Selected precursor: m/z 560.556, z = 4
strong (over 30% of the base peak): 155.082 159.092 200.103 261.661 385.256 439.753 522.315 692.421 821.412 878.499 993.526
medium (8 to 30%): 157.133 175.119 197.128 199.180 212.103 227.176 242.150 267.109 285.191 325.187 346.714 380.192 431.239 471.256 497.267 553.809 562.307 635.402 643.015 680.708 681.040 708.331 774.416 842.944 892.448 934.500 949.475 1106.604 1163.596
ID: AGALLEHAEQLLDWGIHPIR, firm, 99%
Molecular formula: C102H159N29O28 | Theoretical neutral mass: 2238.1909 Da | Cleavages seen: 13 of 19 | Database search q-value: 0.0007 | Peptide ends: one end was not made by the enzyme | Order not fixed by the main ion series: A1-A3, L5-E6, A8-E9, Q10-L11, P18-I19
Peak labels:
m/z 175.119: y1
m/z 385.256: y3
m/z 522.315: y4
m/z 261.661: y4(2+)
m/z 635.402: y5
m/z 692.421: y6
m/z 346.714: y6(2+)
m/z 878.499: y7
m/z 439.753: y7(2+)
m/z 993.526: y8
m/z 497.267: y8(2+)
m/z 1106.604: y9
m/z 553.809: y9(2+)
m/z 774.416: y13(2+)
m/z 842.944: y14(2+)
m/z 562.307: y14(3+)
m/z 643.015: y16(3+)
m/z 680.708: y17(3+)
m/z 200.103: b3
m/z 892.448: b9
m/z 431.239: y7-NH3(2+)
m/z 199.180: internal LL-CO
m/z 227.176: internal LL
m/z 242.150: internal QL
m/z 267.109: internal EH
m/z 380.192: internal LEH
m/z 159.092: imm. W
m/z 681.040: y17(3+) 13C

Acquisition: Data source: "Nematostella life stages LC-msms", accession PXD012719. Biological source: Nematostella vectensis. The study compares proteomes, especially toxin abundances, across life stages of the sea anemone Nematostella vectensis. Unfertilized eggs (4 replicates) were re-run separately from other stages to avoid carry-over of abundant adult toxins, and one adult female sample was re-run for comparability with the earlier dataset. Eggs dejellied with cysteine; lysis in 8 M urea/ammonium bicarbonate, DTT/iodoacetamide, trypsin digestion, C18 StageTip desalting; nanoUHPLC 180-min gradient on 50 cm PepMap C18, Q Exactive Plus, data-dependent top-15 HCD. The proteins had been digested by trypsin. For these spectra the fragmentation method was HCD.